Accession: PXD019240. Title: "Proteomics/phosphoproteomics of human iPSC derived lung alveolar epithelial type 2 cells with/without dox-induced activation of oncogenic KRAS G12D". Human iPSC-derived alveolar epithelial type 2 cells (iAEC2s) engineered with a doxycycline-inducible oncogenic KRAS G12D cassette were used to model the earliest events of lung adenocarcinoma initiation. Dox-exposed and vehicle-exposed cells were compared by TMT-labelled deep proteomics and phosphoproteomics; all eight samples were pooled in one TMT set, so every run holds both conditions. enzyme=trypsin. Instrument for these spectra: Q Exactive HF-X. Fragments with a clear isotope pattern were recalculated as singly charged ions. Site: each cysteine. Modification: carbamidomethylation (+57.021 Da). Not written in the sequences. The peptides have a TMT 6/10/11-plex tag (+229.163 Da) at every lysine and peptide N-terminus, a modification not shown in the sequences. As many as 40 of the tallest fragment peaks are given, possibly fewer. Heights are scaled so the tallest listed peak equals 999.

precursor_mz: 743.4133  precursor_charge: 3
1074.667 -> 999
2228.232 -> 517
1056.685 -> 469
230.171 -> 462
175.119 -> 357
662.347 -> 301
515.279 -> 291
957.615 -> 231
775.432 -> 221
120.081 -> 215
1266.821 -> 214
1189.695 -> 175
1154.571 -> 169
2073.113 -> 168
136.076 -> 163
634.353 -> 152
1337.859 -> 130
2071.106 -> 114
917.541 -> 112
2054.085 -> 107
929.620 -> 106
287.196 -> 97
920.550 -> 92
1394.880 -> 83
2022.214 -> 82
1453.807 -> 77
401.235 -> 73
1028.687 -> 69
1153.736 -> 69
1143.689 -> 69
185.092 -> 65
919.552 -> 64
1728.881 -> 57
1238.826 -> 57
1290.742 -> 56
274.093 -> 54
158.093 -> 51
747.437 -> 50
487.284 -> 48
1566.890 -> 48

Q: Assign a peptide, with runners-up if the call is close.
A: GNNFLYTN[+0.9840]GKCVILR
Confidence: 99%

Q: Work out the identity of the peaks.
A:
1074.67 y7
2228.23 precursor
230.17 intact tag
175.12 y1
662.35 b4
515.28 b3
775.43 b5
120.08 imm. F
1189.70 y8
1154.57 b8
136.08 imm. Y
634.35 a4
287.20 b1
1453.81 y10
401.24 b2
1728.88 b11
1290.74 y9
158.09 y1-NH3
747.44 a5
487.28 a3
1566.89 y11

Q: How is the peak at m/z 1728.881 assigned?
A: That's b11 at m/z 1728.881, in other words the first 11 residues (GNNFLYTNGKC), charge 1+.